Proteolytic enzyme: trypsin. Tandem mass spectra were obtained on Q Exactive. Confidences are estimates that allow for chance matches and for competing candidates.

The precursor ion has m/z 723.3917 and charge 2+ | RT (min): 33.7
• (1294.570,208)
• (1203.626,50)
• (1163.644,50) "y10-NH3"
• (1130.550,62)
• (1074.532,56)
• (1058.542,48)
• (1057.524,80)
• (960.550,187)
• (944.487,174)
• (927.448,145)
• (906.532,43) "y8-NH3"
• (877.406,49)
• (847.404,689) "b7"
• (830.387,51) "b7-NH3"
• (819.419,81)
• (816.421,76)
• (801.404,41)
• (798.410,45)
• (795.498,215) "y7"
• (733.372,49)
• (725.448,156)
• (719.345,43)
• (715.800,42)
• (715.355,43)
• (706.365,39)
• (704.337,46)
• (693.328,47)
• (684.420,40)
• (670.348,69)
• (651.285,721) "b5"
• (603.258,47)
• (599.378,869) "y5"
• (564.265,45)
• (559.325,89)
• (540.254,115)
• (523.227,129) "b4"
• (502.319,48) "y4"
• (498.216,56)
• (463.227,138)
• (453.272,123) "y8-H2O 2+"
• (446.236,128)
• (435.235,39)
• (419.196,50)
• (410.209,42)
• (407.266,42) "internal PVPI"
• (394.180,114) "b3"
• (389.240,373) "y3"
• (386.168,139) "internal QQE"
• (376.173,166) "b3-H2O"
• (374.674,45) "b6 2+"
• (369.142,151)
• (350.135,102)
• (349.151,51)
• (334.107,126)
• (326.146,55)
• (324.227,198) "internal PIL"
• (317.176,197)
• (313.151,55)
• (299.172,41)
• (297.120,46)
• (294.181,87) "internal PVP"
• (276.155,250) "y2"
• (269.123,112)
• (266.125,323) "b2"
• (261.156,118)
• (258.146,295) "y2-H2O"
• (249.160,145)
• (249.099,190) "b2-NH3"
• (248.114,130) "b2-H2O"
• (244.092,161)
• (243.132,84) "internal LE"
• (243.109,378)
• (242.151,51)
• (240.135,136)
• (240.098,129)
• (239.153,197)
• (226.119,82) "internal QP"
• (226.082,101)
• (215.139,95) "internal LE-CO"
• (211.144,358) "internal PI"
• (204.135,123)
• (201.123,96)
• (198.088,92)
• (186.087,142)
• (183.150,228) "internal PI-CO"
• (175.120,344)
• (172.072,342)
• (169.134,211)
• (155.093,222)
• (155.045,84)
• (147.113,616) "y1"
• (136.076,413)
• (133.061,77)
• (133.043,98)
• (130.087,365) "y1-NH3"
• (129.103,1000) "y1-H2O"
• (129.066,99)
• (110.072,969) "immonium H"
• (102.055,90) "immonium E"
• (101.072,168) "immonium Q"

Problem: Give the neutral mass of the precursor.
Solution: A neutral mass of 1444.769 Da follows from (m/z − 1.00728) × 2.

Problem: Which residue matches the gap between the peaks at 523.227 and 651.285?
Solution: The spacing comes out at 128.058. That corresponds to glutamine (Q), residue mass 128.059.

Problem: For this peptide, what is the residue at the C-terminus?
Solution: K, lysine.

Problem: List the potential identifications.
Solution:
* HQQEQPVPILEK (confidence 99%)

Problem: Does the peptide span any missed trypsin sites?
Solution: Missed cleavages: none.

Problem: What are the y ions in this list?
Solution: y1, y2, y3, y4, y5 and y7.

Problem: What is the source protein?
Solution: Fatty acid synthase (FASN, A0AC11CTH7), residues 1118 to 1129 (other genes whose proteins hold it: 1).

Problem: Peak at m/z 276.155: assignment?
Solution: The signal at m/z 276.155 is annotated y2: the last 2 residues (EK), charge 1+.